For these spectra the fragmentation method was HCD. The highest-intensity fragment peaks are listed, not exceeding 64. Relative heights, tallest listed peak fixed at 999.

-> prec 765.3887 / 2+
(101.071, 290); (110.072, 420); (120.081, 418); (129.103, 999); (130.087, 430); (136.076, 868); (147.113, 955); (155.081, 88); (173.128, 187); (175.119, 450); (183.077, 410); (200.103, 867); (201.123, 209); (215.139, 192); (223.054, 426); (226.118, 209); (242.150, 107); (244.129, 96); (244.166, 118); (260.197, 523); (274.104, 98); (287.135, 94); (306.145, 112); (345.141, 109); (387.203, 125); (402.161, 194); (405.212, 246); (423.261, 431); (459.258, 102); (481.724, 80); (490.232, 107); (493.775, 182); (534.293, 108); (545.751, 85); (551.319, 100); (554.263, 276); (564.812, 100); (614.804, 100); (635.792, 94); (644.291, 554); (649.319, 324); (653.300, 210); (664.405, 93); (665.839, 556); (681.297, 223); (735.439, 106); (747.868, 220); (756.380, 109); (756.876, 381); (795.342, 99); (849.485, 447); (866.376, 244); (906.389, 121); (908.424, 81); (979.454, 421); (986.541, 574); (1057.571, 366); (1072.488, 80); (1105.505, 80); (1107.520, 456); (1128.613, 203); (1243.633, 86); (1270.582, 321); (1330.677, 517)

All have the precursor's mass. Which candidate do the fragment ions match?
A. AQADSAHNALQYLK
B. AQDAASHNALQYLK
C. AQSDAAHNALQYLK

It's C: AQSDAAHNALQYLK.

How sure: 99%
Marked peaks:
m/z 129.103: y1-H2O
m/z 147.113: y1
m/z 136.076: imm Y
m/z 200.103: b2
m/z 986.541: y8
m/z 665.839: y12^2+
m/z 260.197: y2
m/z 1330.677: y12
m/z 1107.520: b11
m/z 849.485: y7
m/z 423.261: y3
m/z 130.087: y1-NH3
m/z 979.454: b10
m/z 110.072: imm H
m/z 183.077: b2-NH3
m/z 756.876: precursor-NH3^2+
m/z 1057.571: y9
m/z 1270.582: b12
m/z 101.071: imm Q
m/z 554.263: b11^2+
m/z 405.212: internal-LQY
m/z 866.376: b9
m/z 681.297: b7
m/z 653.300: a7
m/z 1128.613: y10
m/z 402.161: b4
m/z 493.775: y8^2+
m/z 756.380: precursor-H2O^2+
m/z 345.141: internal-SDAA
m/z 534.293: y4-NH3
m/z 490.232: b10^2+
m/z 242.150: internal-LQ
m/z 735.439: y6
m/z 551.319: y4
m/z 564.812: y10^2+
m/z 795.342: b8
m/z 274.104: internal-SDA
m/z 287.135: b3
m/z 635.792: b12^2+
m/z 664.405: y5
m/z 1243.633: y11
m/z 545.751: b11-NH3^2+
m/z 481.724: b10-NH3^2+